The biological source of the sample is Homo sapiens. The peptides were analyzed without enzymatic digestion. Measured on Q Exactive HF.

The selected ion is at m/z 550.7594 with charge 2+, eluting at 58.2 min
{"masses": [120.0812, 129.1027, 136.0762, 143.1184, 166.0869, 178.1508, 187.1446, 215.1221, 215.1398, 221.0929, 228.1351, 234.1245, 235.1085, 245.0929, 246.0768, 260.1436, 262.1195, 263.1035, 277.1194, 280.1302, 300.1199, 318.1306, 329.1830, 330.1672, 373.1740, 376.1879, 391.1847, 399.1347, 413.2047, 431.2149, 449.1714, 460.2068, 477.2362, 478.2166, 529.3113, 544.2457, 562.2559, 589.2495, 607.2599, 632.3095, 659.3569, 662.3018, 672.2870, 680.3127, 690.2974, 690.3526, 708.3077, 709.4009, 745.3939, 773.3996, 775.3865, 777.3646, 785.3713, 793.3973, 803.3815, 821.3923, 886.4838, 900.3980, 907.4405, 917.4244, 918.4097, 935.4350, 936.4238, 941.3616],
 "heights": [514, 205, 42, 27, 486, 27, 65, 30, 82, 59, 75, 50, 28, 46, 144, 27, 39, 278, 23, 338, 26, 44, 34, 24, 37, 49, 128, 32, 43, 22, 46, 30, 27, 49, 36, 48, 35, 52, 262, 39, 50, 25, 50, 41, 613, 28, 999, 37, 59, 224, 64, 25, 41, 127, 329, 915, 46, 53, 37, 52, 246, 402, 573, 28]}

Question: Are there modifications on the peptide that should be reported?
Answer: Negative.

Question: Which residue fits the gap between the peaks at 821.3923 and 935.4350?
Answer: Here the gap is 114.0427, a match for asparagine (N) with its residue mass of 114.0429.

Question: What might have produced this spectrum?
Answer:
#1 KMMSETLNF	0.99

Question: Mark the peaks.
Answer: Imm-F = 120.0812, y1 = 166.0869, internal-TL-CO = 187.1446, internal-TL = 215.1398, internal-LN = 228.1351, b2 = 260.1436, y2-H2O = 262.1195, y2-NH3 = 263.1035, y2 = 280.1302, internal-SET-H2O = 300.1199, internal-SET = 318.1306, internal-TLN = 329.1830, b3-H2O = 373.1740, y3-NH3 = 376.1879, b3 = 391.1847, internal-SETL = 431.2149, internal-MSET = 449.1714, b4-H2O = 460.2068, y4-NH3 = 477.2362, b4 = 478.2166, b5-H2O = 589.2495, b5 = 607.2599, a6 = 680.3127, b6-H2O = 690.2974, b6 = 708.3077, a7 = 793.3973, b7-H2O = 803.3815, b7 = 821.3923, a8 = 907.4405, b8-H2O = 917.4244, b8-NH3 = 918.4097, b8 = 935.4350